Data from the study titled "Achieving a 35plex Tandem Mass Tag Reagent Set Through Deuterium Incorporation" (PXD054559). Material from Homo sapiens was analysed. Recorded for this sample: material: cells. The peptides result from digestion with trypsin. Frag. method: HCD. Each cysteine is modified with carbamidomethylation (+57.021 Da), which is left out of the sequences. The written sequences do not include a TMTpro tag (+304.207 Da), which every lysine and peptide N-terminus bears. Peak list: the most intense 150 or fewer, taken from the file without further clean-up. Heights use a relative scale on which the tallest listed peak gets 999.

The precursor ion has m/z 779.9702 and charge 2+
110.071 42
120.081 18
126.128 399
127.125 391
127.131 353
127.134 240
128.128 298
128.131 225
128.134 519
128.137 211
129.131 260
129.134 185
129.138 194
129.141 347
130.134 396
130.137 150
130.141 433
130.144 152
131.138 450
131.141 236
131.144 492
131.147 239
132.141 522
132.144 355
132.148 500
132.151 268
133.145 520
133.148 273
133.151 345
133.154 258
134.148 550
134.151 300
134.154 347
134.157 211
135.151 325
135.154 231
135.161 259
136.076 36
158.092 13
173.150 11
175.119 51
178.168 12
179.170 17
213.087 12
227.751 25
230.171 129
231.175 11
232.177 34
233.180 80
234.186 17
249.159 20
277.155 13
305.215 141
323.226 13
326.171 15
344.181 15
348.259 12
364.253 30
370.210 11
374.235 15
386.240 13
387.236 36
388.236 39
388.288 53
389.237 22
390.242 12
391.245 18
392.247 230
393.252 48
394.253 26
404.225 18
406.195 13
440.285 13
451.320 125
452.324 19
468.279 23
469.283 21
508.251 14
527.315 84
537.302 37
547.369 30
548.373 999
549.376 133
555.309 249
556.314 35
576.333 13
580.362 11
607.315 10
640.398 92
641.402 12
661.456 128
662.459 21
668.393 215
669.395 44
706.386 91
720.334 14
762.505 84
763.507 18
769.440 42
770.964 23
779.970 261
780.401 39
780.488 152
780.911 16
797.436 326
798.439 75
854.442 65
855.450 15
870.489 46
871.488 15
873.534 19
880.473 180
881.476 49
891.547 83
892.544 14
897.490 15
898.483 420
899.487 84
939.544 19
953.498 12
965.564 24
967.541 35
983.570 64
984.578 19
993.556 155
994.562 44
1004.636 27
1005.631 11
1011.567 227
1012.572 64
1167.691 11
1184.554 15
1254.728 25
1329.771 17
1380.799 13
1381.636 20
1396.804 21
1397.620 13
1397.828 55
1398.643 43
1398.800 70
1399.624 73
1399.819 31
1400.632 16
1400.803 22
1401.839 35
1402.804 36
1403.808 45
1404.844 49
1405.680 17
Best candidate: SYIETLPK, probability 0.99
Share of listed intensity explained: 89% | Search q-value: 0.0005 | Species: Homo sapiens | Neutral mass: 1557.926 Da
Fragment ions: reporter = 126.128, reporter = 127.125, reporter = 127.131, reporter = 127.134, reporter = 128.128, reporter = 128.131, reporter = 128.134, reporter = 128.137, reporter = 129.131, reporter = 129.134, reporter = 129.138, reporter = 129.141, reporter = 130.134, reporter = 130.137, reporter = 130.141, reporter = 130.144, reporter = 131.138, reporter = 131.141, reporter = 131.144, reporter = 131.147, reporter = 132.141, reporter = 132.144, reporter = 132.148, reporter = 132.151, reporter = 133.145, reporter = 133.148, reporter = 133.151, reporter = 133.154, reporter = 134.148, reporter = 134.151, reporter = 134.154, reporter = 134.157, reporter = 135.151, reporter = 135.154, reporter = 135.161, imm. Y = 136.076, int YI-CO = 249.159, int YI = 277.155, intact tag = 305.215, int IET-H2O = 326.171, int IET = 344.181, a1 = 364.253, b1 = 392.247, b1 13C = 393.252, b1 13C2 = 394.253, int YIE = 406.195, y1 = 451.320, y1 13C = 452.324, a2 = 527.315, b2-H2O = 537.302, y2 = 548.373, y2 13C = 549.376, b2 = 555.309, b2 13C = 556.314, a3 = 640.398, a3 13C = 641.402, y3 = 661.456, y3 13C = 662.459, b3 = 668.393, b3 13C = 669.395, y4 = 762.505, y4 13C = 763.507, a4 = 769.440, parent-H2O 2+ = 770.964, parent 2+ = 779.970, b4 = 797.436, b4 13C = 798.439, a5 = 870.489, a5 13C = 871.488, y5-H2O = 873.534, b5-H2O = 880.473, b5-H2O 13C = 881.476, y5 = 891.547, y5 13C = 892.544, b5 = 898.483, b5 13C = 899.487, a6 = 983.570, a6 13C = 984.578, b6-H2O = 993.556, b6-H2O 13C = 994.562, y6 = 1004.636, y6 13C = 1005.631, b6 = 1011.567, b6 13C = 1012.572, y7 = 1167.691